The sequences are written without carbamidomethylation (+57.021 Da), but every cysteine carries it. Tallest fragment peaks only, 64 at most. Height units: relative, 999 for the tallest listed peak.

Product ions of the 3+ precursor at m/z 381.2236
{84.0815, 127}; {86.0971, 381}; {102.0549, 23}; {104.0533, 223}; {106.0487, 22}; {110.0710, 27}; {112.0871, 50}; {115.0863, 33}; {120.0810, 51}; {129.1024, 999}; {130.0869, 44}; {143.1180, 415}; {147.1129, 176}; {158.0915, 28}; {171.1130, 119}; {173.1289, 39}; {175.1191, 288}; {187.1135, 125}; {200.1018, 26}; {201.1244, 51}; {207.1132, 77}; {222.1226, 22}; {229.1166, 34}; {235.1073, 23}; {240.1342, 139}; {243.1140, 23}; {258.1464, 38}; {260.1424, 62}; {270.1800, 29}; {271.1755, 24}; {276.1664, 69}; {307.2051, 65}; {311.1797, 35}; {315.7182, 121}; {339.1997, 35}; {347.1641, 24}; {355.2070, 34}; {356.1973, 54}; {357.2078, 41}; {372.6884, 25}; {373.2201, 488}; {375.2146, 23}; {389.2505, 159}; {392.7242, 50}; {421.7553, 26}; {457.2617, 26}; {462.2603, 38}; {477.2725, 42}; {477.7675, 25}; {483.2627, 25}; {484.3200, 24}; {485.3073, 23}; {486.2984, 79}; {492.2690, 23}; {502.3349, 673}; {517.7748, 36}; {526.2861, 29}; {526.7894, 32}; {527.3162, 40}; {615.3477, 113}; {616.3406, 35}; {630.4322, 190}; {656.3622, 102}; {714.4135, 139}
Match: AVEKVEIPTR
How sure: 0.99
PTMs: none | Formula: C50H88N14O16 | Calculated mass: 1140.6503 Da | Precursor error: -1.1 ppm | Explained intensity: 42% | Taxon: Frankia alni | Observed mass: 1140.649 Da
Ion assignments: immonium K-NH3 at 84.08; immonium L/I at 86.10; immonium E at 102.05; immonium R-NH3 at 112.09; a2 at 143.12; y1-NH3 at 158.09; b2 at 171.11; y1 at 175.12; y3++ at 187.11; y2 at 276.17; y3-H2O at 355.21; y3-NH3 at 356.20; y3 at 373.22; y7++ at 421.76; y8-H2O++ at 477.27; y8-NH3++ at 477.77; y4 at 486.30; b5 at 527.32; y5 at 615.35; b6 at 656.36; y6 at 714.41

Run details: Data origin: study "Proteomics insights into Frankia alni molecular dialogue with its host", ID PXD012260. The sample material stems from Frankia alni ACN14a. Sample conditions: strain: ACN14a. Proteolysis: trypsin. The instrument used was Q Exactive.